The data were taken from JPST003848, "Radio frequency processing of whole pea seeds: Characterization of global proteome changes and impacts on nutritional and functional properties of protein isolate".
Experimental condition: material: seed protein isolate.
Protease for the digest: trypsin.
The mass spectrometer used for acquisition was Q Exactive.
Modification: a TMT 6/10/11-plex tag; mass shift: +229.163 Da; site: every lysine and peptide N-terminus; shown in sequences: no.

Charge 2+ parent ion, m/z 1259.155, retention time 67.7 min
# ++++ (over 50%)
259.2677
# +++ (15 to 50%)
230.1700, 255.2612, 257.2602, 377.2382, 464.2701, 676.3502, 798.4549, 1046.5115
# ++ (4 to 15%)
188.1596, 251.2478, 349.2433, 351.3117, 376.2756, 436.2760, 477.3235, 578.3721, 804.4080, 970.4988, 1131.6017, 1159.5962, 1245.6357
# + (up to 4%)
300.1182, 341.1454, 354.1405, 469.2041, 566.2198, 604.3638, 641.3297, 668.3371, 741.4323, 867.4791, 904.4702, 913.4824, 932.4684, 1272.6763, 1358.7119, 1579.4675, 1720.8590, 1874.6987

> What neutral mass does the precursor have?
2516.295 Da, from (m/z − 1.00728) × 2.

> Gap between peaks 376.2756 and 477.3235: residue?
The gap amounts to 101.0479; the matching residue is threonine (T) at residue mass 101.0477.

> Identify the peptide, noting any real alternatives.
FSPDQQNLIFQGDGYTTK
Match confidence: 0.99
Close rivals: n/a

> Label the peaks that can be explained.
cleaved tag: 230.1700
int(SPD): 300.1182
int(PDQ): 341.1454
a1+: 349.2433
y1+: 376.2756
b1+: 377.2382
a2+: 436.2760
b2+: 464.2701
int(PDQQ): 469.2041
y2+: 477.3235
y3+: 578.3721
b4+: 676.3502
y4+: 741.4323
y5+: 798.4549
b5+: 804.4080
a6+: 904.4702
y6+: 913.4824
b6+: 932.4684
y7+: 970.4988
b7+: 1046.5115
a8+: 1131.6017
b8+: 1159.5962
y9+: 1245.6357
b9+: 1272.6763
y10+: 1358.7119

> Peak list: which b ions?
b1, b2, b4, b5, b6, b7, b8 and b9.

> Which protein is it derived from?
Lectin (LECA, P02867, Pisum sativum), residues 41 to 58; the same sequence is also encoded elsewhere (other genes: 1).

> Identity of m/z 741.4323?
Ion: y4+. m/z: 741.4323. Corresponds to the last 4 residues (YTTK), charge 1+.